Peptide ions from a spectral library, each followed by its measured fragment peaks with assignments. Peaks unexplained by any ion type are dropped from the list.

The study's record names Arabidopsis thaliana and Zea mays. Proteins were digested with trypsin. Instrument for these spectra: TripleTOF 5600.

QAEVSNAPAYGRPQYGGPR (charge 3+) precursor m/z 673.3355
200.103 11 <b2>, 311.140 20 <b3-H2O>, 312.119 25 <b3-NH3>, 329.151 30 <b3>, 372.183 7 <internal VSNA>, 410.212 14 <b4-H2O>, 411.198 9 <b4-NH3>, 428.209 15 <b4>,
494.265 7 <y9 2+>, 498.239 9 <b5-NH3>, 611.306 22 <y11 2+>, 651.334 11 <y12-NH3 2+>, 667.323 22 <precursor-H2O 3+>, 683.308 22 <b7-NH3>, 774.397 43 <y7>, 787.404 13 <y15-NH3 2+>,
795.876 11 <y15 2+>, 900.969 12 <y17-H2O 2+>, 909.937 45 <y17 2+>, 945.498 11 <y18 2+>, 970.489 13 <y9-NH3>, 1133.533 9 <y10-NH3>, 1301.620 11 <y12-NH3>, 1318.688 79 <y12>,
1389.706 41 <y13>, 1503.775 41 <y14>, 1590.787 100 <y15>, 1689.796 33 <b16>
Reliability: confident

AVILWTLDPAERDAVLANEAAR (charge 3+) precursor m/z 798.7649
171.119 38 <b2>, 284.194 51 <b3>, 284.199 55 <internal AVL>, 300.177 23 <y3-NH3>, 317.201 20 <y3>, 397.283 23 <b4>, 569.262 20 <internal PAERD>, 583.360 19 <b5>,
631.318 35 <y6>, 684.416 24 <b6>, 741.884 65 <y14 2+>, 744.394 27 <y7>, 843.473 19 <y8>, 855.967 38 <y16 2+>, 906.462 38 <y17 2+>, 914.522 36 <y9>,
991.027 28 <y18-NH3 2+>, 999.514 36 <y18 2+>, 1112.578 33 <y20 2+>, 1482.746 100 <y14>, 2111.133 81 <y19>
Reliability: confident

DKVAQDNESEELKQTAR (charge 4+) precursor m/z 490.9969
226.122 25 <b2-H2O>, 244.130 39 <b2>, 246.159 16 <y2>, 302.193 9 <y5 2+>, 325.190 16 <b3-H2O>, 343.203 39 <b3>, 346.124 10 <internal ESE>, 347.204 24 <y3>,
414.230 31 <b4>, 475.263 48 <y4>, 514.309 10 <a5>, 525.279 14 <b5-NH3>, 531.299 43 <y9 2+>, 542.300 10 <b5>, 603.370 26 <y5>, 640.300 9 <b6-NH3>,
644.307 15 <y11-NH3 2+>, 657.325 30 <b6>, 701.835 35 <y12-NH3 2+>, 710.353 14 <y12 2+>, 716.451 39 <y6>, 754.368 9 <b7-NH3>, 771.391 9 <b7>, 827.484 48 <y7-H2O>,
845.496 15 <y7>, 846.489 9 <y7 13C>, 900.412 11 <b8>, 956.519 28 <y8-H2O>, 974.528 40 <y8>, 1061.549 100 <y9>, 1172.597 37 <y10-H2O>, 1190.597 52 <y10>,
1304.659 34 <y11>, 1419.646 26 <y12>, 1530.728 19 <y13-NH3>
Reliability: confident

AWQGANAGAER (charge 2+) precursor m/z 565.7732
159.094 23 <Imm-W>, 175.119 13 <y1>, 230.138 31 <a2>, 258.112 17 <internal GAE>, 258.129 47 <b2>, 358.201 11 <a3>, 432.207 17 <y4>, 437.222 21 <y9 2+>,
503.255 13 <y5>, 617.304 30 <y6>, 628.301 8 <b6>, 688.343 28 <y7>, 745.365 100 <y8>, 855.418 57 <y9-H2O>, 856.395 34 <y9-NH3>, 873.411 78 <y9>,
939.389 7 <b10-NH3>
Reliability: confident

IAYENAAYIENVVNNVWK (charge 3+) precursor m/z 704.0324
226.085 24 <internal EN-H2O>, 244.095 16 <internal EN>, 313.187 18 <internal NVV>, 328.166 44 <internal VNN>, 333.197 53 <y2>, 348.197 14 <b3>, 357.178 14 <internal IEN>, 407.159 14 <internal YEN>,
427.236 14 <internal NVVN>, 432.263 20 <y3>, 477.235 14 <b4>, 546.305 14 <y4>, 574.246 13 <b5-NH3>, 591.283 21 <b5>, 643.327 18 <y5-NH3>, 660.345 100 <y5>,
662.303 18 <b6>, 716.323 24 <b7-NH3>, 716.352 14 <y12-NH3 2+>, 733.351 42 <b7>, 742.388 18 <y6-NH3>, 759.401 95 <y6>, 858.482 27 <y7>, 879.387 29 <b8-NH3>,
896.418 42 <b8>, 972.525 50 <y8>, 1009.524 13 <b9>, 1101.565 18 <y9>, 1102.587 14 <y9 13C>, 1197.645 12 <y10-NH3>, 1214.662 29 <y10>, 1252.597 13 <b11>
Reliability: fairly confident

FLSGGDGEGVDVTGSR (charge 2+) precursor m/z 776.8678
120.083 56 <Imm-F>, 175.116 27 <y1>, 233.172 100 <a2>, 261.162 27 <b2>, 420.215 44 <y4>, 519.306 60 <y5>, 790.409 55 <y8>, 901.423 27 <b10-H2O>,
976.478 43 <y10>, 1091.460 27 <y11>, 1148.484 27 <y12>, 1205.540 41 <y13>, 1292.587 48 <y14>
Reliability: confident